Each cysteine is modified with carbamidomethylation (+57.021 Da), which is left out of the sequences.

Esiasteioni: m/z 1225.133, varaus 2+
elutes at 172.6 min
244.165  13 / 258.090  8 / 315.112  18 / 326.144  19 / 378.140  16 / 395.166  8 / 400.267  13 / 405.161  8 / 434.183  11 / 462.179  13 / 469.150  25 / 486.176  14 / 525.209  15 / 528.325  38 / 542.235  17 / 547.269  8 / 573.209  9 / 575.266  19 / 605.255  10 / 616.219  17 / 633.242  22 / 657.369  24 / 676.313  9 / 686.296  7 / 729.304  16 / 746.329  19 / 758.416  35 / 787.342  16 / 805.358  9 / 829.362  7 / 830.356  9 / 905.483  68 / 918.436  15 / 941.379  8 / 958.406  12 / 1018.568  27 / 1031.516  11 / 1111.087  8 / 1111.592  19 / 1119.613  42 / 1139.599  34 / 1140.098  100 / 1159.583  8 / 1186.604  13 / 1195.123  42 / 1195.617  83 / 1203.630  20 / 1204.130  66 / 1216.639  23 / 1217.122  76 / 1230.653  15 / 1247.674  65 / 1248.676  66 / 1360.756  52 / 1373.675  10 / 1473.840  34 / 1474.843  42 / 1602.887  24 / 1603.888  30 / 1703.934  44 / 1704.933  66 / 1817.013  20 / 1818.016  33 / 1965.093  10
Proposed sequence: (carb)-QGPCFLTELIQTIFTEQRPK
Match confidence: 90%
Molecular formula: C109H173N29O33S; Calculated mass: 2448.2471 Da; Matched intensity: 61%; Bond coverage: 18 of 19; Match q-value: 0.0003; Protein's organism: Nematostella vectensis; Precursor neutral mass: 2448.251 Da; Stretches of unproven order: P19-K20
Marked peaks:
244.165  y2
258.090  int(PC)
315.112  int(GPC)
326.144  b3
400.267  y3
405.161  int(PCF)
462.179  int(GPCF)
469.150  b4-NH3
486.176  b4
528.325  y4
616.219  b5-NH3
633.242  b5
657.369  y5
729.304  b6-NH3
746.329  b6
758.416  y6
829.362  b7-H2O
830.356  b7-NH3
905.483  y7
958.406  b8-H2O
1018.568  y8
1111.087  y18 2+
1111.592  y18 2+ isotope
1119.613  y9
1139.599  y19 2+
1230.653  y10-NH3
1247.674  y10
1248.676  y10 isotope
1360.756  y11
1473.840  y12
1474.843  y12 isotope
1602.887  y13
1603.888  y13 isotope
1703.934  y14
1704.933  y14 isotope
1817.013  y15
1818.016  y15 isotope

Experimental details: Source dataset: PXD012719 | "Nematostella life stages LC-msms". The sample was obtained from Nematostella vectensis. The sample was digested using trypsin. Mass spectrometer: Q Exactive. Fragmentation method: HCD.